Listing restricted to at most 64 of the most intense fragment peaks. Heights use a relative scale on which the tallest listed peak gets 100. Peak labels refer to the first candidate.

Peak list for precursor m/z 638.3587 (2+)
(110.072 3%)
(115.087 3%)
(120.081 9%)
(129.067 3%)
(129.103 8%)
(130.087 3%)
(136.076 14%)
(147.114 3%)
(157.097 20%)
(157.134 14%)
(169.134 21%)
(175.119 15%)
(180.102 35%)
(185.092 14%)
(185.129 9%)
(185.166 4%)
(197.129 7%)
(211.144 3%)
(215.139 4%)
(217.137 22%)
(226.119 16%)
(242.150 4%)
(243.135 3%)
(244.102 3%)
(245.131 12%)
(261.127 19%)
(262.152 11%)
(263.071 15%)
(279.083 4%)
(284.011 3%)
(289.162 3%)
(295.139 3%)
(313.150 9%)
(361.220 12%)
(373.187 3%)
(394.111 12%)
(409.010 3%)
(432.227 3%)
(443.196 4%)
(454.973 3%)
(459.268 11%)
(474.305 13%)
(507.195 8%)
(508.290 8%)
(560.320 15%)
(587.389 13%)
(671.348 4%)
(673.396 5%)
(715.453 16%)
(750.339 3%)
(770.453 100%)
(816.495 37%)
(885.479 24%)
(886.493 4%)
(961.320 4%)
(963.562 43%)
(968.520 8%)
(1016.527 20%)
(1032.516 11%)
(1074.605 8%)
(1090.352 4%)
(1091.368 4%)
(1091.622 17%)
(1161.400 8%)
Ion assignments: 175.119 y1 +R, 262.152 y2 +S, 361.220 y3 +V, 474.305 y4 +L, 587.389 y5 +L, 715.453 y6 +Q, 816.495 y7 +T, 963.562 y8 +F, 1091.622 y9 +Q, 185.092 b2 +SP, 313.150 b3 +Q, 1074.605 y9-NH3, 295.139 b3-H2O, 443.196 b4-NH3, 157.097 a2, 373.187 internal-PQF, 120.081 imm F
First choice: SPQFTQLLVSR - 0.99
PTMs: none
Formula: C57H94N16O17
Calculated mass: 1274.6983 Da
Error: +3.6 ppm
Source protein: Peflin (PEF1, Q9UBV8)
Residues: 218-228
Protein's organism: Homo sapiens

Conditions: The sample originates from Homo sapiens. Recorded for this sample: strain: HEK293T; material: cells; method: Q Exactive, data-dependent MS/MS. Fragmented using HCD.